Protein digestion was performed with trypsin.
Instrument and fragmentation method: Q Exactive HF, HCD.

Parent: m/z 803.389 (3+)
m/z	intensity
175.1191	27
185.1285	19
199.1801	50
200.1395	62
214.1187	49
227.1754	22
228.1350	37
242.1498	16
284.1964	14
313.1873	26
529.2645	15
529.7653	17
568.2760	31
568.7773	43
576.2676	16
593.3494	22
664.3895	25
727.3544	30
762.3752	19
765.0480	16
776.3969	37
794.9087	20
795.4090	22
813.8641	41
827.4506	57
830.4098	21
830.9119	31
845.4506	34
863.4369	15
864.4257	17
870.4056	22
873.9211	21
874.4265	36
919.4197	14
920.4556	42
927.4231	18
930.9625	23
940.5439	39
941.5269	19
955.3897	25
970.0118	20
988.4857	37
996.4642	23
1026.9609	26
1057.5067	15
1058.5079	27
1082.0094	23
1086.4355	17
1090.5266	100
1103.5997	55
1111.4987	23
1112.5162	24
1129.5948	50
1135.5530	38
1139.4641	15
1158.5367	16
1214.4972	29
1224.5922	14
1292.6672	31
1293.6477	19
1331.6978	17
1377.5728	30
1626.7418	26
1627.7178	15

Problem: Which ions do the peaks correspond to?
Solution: y1 (175.1191), b2 (185.1285), b3 (242.1498), b4 (313.1873), y14^2+ (813.8641), y15^2+ (870.4056), y16^2+ (927.4231), b19^2+ (988.4857), y8 (996.4642), y9 (1111.4987), y20^2+ (1112.5162), y10 (1224.5922), y14 (1626.7418)

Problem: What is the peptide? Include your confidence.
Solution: IAGAELNISAEDIDYSNKAEER
P(correct): 99%

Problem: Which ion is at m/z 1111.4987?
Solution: m/z 1111.4987 = y9; the last 9 residues (DYSNKAEER), charge 1+.

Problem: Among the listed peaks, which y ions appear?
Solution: y1, y8, y9, y10, y14, y15, y16 and y20.

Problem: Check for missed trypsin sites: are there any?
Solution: Yes, 1: after K18.